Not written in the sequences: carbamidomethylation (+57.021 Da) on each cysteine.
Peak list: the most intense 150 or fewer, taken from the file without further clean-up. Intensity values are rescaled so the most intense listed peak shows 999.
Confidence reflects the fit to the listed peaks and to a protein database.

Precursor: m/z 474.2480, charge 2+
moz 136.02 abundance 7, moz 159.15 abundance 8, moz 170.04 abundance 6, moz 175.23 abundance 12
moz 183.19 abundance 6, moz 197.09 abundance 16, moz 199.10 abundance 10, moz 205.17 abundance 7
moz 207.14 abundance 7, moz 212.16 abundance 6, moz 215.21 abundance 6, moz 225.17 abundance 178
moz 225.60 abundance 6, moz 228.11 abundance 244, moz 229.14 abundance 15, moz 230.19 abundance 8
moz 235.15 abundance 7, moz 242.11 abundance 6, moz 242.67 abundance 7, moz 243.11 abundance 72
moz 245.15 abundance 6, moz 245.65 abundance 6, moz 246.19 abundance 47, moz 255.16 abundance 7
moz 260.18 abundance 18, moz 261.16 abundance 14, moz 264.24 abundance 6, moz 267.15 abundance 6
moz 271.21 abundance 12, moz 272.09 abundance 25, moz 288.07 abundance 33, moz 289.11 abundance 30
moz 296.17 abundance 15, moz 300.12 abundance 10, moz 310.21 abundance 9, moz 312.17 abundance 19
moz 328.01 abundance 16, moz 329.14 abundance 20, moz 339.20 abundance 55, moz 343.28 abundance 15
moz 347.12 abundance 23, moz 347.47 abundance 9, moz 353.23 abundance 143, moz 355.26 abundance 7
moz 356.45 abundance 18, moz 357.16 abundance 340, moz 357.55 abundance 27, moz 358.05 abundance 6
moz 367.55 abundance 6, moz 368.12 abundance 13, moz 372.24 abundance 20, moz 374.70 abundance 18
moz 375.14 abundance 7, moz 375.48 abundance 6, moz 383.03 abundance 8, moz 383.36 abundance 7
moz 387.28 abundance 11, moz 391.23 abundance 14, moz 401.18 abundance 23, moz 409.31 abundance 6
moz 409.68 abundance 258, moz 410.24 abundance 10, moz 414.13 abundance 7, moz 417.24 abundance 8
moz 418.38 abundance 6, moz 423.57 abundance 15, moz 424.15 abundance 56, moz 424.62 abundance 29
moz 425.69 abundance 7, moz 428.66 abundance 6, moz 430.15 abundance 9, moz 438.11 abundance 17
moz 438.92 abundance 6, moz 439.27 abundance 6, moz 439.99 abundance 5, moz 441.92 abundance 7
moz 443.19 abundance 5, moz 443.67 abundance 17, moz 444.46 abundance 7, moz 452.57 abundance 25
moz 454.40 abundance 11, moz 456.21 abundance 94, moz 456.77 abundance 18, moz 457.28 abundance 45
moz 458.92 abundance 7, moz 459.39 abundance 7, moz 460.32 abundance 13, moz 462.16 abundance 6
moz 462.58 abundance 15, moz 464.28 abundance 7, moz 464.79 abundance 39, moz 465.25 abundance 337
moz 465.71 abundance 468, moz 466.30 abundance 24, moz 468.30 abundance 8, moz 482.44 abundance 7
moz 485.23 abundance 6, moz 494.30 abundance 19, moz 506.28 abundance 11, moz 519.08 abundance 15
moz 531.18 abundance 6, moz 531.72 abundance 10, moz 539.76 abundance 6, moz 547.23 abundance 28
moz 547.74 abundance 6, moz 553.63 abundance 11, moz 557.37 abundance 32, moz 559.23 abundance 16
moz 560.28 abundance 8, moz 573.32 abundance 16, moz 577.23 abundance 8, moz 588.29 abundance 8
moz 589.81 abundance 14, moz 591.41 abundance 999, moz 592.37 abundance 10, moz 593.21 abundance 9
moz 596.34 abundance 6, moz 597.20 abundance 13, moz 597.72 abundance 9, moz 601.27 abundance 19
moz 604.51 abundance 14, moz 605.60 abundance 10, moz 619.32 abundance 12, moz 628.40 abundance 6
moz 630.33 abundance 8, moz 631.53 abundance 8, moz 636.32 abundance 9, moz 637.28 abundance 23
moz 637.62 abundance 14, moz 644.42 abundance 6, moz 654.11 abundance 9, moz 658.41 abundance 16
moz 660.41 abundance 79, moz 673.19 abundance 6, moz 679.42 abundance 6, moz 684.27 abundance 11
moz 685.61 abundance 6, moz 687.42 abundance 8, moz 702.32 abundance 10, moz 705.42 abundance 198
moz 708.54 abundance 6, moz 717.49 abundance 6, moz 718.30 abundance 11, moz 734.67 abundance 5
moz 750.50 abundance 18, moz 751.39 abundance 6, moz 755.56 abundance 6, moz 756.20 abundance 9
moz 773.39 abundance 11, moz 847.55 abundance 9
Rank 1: [+42.0106]-SLNPFTAR
Confidence: very high, 99%
Next best: none
Mods: acetylation on the N-terminus
Backbone bonds with an ion: 5 of 7
Protein match: Reactive oxygen species modulator 1 (AB1Y20_012756, A0AB34ILE9)
Position in protein: 2-9
Observed mass: 946.481 Da
Order not fixed by the main ion series: P4-F5, A7-R8
Identified fragments:
* 225.17 = b(2)-H2O
* 228.11 = y(2)-H2O
* 243.11 = b(2)
* 246.19 = y(2)
* 339.20 = b(3)-H2O
* 347.12 = y(3)
* 353.23 = y(6)(2+)
* 357.16 = b(3)
* 409.68 = y(7)(2+)
* 465.71 = prec-H2O(2+)
* 591.41 = y(5)
* 592.37 = y(5) M+1
* 705.42 = y(6)

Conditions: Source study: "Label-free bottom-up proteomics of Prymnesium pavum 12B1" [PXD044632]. Taxonomy: Prymnesium parvum. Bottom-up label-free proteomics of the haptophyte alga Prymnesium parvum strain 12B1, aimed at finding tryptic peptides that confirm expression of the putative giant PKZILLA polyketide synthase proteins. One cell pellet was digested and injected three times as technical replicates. Experimental condition: strain: 12B1; material: lyophilized cell pellet; extract: tryptic peptides (urea/SDS lysate). Proteins were digested with trypsin. The peptide ions were fragmented by CID; the mass spectrometer was Orbitrap Fusion. Low-resolution MS/MS; allow 0.5 m/z on fragment masses.